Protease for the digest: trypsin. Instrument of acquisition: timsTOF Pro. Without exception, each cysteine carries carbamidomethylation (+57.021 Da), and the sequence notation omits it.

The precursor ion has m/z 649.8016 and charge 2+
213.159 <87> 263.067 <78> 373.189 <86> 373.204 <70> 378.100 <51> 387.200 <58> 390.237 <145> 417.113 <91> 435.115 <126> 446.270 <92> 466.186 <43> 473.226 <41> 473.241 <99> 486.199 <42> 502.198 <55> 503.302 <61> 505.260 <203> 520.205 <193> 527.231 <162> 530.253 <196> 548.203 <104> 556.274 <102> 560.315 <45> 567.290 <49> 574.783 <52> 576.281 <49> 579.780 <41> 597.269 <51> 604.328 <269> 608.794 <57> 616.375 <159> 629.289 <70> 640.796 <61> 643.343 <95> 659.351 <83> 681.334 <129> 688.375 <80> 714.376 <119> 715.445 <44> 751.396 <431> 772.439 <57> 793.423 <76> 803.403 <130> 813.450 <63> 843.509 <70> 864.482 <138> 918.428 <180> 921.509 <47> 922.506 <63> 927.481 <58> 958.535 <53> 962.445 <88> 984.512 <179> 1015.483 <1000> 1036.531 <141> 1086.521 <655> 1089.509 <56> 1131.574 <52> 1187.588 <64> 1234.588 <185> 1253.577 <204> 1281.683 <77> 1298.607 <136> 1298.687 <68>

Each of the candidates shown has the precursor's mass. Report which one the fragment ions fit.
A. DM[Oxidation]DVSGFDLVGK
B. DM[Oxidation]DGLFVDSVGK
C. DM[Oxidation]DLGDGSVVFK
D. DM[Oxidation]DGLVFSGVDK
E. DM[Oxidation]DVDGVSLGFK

The answer is DM[Oxidation]DGLFVDSVGK, option B. Matches among the b and y ions: 4 for A, 11 for B, 6 for C, 9 for D and 4 for E.

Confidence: 99%
Labelled peaks: 751.40 is y7; 604.33 is y6; 505.26 is y5; 520.21 is a5; 390.24 is y4; 1036.53 is y10; 864.48 is y8; 435.12 is b4; 548.20 is b5; 417.11 is b4-H2O; 263.07 is b2; 373.20 is y4-NH3; 640.80 is p-H2O 2+; 378.10 is b3; 921.51 is y9